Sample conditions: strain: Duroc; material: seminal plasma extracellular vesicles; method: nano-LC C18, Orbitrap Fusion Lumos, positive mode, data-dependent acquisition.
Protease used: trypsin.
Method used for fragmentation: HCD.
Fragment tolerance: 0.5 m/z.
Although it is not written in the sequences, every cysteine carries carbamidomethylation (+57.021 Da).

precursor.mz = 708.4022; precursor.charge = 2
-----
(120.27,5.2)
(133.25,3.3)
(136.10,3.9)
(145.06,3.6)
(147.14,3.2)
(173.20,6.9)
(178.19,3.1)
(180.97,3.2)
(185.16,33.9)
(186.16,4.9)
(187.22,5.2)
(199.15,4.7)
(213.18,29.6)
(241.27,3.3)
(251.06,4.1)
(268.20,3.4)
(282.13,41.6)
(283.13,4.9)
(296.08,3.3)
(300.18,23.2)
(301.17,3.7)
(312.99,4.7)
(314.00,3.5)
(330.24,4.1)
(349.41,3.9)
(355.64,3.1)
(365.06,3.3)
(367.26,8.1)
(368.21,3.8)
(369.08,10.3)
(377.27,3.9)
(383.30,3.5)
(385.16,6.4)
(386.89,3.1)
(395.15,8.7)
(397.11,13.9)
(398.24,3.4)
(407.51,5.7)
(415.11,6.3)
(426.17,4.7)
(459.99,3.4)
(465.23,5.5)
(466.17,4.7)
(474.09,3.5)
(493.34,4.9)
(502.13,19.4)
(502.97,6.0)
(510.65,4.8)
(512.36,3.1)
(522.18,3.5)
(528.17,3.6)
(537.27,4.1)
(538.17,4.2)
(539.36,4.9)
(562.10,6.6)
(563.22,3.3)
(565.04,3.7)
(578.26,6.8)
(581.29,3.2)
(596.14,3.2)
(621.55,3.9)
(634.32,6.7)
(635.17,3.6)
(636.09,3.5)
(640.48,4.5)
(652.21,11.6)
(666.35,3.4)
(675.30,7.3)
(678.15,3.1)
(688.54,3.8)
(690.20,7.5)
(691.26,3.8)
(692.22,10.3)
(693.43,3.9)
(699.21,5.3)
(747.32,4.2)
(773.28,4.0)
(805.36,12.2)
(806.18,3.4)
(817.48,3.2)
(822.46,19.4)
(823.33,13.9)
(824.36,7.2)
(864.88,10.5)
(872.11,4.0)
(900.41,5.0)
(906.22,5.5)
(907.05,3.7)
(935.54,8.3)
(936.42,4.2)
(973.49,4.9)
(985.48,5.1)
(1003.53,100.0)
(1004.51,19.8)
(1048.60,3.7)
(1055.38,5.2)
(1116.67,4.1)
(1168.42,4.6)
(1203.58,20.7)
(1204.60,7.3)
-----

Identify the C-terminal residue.
K = lysine.

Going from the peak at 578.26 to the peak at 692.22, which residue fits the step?
The spacing of 113.96 matches asparagine (N), whose residue mass is 114.04.

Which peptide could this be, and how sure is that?
LVSIPTLNLTCGK
Reliability: secure, 99%

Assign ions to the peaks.
- y1, 147.14
- a2, 185.16
- b2, 213.18
- b3-H2O, 282.13
- b3, 300.18
- a4, 385.16
- b4-H2O, 395.15
- y4, 465.23
- y9 2+, 502.13
- y5, 578.26
- y12 2+, 652.21
- y6-NH3, 675.30
- y6, 692.22
- y7, 805.36
- y7 13C, 806.18
- y9-H2O, 985.48
- y9, 1003.53
- y9 13C, 1004.51
- y10, 1116.67
- y11, 1203.58
- y11 13C, 1204.60

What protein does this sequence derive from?
Major seminal plasma glycoprotein PSP-I (P35495), residues 64 to 76; number of other genes with the same peptide: 2.